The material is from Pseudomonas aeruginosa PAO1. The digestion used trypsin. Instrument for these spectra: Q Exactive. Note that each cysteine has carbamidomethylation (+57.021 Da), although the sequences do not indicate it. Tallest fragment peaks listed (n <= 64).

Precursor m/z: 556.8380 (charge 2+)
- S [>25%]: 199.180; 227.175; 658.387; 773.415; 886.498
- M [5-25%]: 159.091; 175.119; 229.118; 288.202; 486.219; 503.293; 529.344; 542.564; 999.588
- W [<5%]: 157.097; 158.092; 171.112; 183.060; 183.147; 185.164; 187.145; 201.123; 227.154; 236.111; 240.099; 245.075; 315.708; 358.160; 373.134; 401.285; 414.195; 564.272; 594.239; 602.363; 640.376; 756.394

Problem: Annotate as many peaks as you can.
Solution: 175.119 (y1 +R) | 288.202 (y2 +L) | 401.285 (y3 +L) | 529.344 (y4 +Q) | 658.387 (y5 +E) | 773.415 (y6 +D) | 886.498 (y7 +L) | 999.588 (y8 +L) | 227.175 (b2 +LL) | 158.092 (y1-NH3) | 640.376 (y5-H2O) | 756.394 (y6-NH3) | 199.180 (a2) | 201.123 (internal-LD-CO) | 229.118 (internal-LD) | 245.075 (internal-DE) | 358.160 (internal-LDE) | 373.134 (internal-DEQ) | 486.219 (internal-LDEQ)

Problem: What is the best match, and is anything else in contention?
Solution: LLLDEQLLR [0.99]